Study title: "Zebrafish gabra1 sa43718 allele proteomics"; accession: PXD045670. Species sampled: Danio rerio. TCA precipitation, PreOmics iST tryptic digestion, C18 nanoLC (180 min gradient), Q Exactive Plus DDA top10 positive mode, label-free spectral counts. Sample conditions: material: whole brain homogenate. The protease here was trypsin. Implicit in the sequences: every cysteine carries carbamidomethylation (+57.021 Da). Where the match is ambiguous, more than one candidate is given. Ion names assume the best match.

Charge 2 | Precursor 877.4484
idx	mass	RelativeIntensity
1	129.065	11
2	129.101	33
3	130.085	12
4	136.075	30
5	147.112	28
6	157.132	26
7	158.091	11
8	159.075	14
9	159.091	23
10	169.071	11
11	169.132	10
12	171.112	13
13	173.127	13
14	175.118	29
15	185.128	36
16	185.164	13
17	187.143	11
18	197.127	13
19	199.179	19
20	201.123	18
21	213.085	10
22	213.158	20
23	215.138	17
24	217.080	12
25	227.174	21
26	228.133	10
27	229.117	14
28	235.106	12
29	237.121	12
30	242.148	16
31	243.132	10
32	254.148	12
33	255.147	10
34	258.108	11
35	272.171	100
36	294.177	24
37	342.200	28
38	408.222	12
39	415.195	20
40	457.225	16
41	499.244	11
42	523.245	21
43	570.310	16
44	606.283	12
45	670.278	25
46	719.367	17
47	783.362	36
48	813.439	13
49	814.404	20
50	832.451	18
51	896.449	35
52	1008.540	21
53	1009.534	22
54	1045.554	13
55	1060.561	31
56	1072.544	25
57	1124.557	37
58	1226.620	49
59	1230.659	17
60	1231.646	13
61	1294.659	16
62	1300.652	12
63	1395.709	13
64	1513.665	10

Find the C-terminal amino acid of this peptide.
Lysine, symbol K.

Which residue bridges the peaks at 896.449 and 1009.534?
Gap: 113.085 | Match: leucine or isoleucine (L/I) | Residue mass: 113.084

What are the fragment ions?
y1	147.112
y2	294.177
y3	408.222
y4	523.245
y5	670.278
y6	783.362
y7	896.449
y8	1009.534
y9	1124.557
y11	1294.659
y12	1395.709
b2	185.128
b12	1231.646
y1-18	129.101
y1-17	130.085
y5-64	606.283
y6-64	719.367
y7-64	832.451
y9-64	1060.561
y11-64	1230.659
b3-18	254.148
b6-18	499.244
a2	157.132
internal IDI	342.200

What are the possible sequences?
IASSTGIDILLM[Oxidation]DNFK, 90%

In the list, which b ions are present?
b2 and b12.

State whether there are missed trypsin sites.
Missed sites: 0.